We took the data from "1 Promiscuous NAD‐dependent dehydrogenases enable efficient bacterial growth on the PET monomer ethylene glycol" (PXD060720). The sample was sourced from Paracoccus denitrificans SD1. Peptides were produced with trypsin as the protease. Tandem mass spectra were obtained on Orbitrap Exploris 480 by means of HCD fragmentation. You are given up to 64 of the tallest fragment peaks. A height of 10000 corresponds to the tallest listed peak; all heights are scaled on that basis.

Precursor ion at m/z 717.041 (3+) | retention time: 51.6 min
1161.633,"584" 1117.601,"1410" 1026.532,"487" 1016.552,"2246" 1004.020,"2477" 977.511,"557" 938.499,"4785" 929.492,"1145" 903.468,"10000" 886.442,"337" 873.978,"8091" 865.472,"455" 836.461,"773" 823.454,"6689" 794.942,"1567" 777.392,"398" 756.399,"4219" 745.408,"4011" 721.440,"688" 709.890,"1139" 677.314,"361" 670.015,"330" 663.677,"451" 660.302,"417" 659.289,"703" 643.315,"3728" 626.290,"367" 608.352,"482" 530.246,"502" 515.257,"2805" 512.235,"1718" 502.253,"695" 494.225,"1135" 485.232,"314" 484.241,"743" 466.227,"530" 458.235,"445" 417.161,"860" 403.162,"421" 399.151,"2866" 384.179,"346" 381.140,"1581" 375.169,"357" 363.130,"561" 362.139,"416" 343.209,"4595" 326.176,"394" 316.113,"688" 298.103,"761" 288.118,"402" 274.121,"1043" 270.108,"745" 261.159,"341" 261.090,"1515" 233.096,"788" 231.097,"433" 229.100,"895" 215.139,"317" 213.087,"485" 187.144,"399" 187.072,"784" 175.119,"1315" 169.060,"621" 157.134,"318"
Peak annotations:
175.12  y_1
608.35  y_5
721.44  y_6
836.46  y_7
1161.63  y_10
709.89  y_12++
745.41  y_13++
794.94  y_14++
823.45  y_15++
873.98  y_16++
938.50  y_17++
1004.02  y_18++
274.12  b_3
403.16  b_4
660.30  b_7
865.47  y_16-NH3++
929.49  y_17-H2O++
375.17  a_4
270.11  internal-ETG-H2O
288.12  internal-ETG
362.14  internal-MET
Proposed sequence: AAMETGVATRPLDDIAAYKR
Probability correct: 0.99
Molecular formula: C92H153N27O30S; Calculated monoisotopic mass: 2148.0997 Da; Bond coverage: 12 of 19; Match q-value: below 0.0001; Protein: Malate dehydrogenase (Oxaloacetate-decarboxylating) (NADP(+))., Phosphate acetyltransferase (Pden_2224, A1B472); Observed mass: 2148.101 Da; Order not shown by the fragments: T9-R10, P11-D13, A16-K19
Further peaks fit a co-eluting peptide: EGETIFLQGDPAR [z=2] - b_2 187.07, b_3 316.11, y_3 343.21, b_4 417.16, y_4 458.24, y_5 515.26, b_5 530.25, y_6 643.32, b_6 677.31, y_7 756.40, y_8 903.47, y_9 1016.55, y_10 1117.60